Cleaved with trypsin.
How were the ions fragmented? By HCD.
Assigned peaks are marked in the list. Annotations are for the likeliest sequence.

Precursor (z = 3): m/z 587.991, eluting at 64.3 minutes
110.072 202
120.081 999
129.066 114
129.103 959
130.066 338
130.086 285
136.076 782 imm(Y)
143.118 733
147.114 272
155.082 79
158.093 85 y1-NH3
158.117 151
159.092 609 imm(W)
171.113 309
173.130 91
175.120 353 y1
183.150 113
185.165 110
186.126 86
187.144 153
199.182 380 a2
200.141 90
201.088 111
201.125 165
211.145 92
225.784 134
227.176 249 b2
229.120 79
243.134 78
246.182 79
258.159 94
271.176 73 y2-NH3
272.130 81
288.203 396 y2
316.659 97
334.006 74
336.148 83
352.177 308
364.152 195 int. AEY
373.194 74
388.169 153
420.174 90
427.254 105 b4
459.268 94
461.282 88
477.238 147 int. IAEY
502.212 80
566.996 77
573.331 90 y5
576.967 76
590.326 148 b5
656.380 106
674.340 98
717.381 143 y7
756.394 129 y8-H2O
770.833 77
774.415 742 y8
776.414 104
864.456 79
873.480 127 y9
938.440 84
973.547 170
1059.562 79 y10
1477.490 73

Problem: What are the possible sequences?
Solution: IIAEYIWVGGSGIDLR, probability 99%

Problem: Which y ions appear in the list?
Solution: y1, y2, y5, y7, y8, y9 and y10.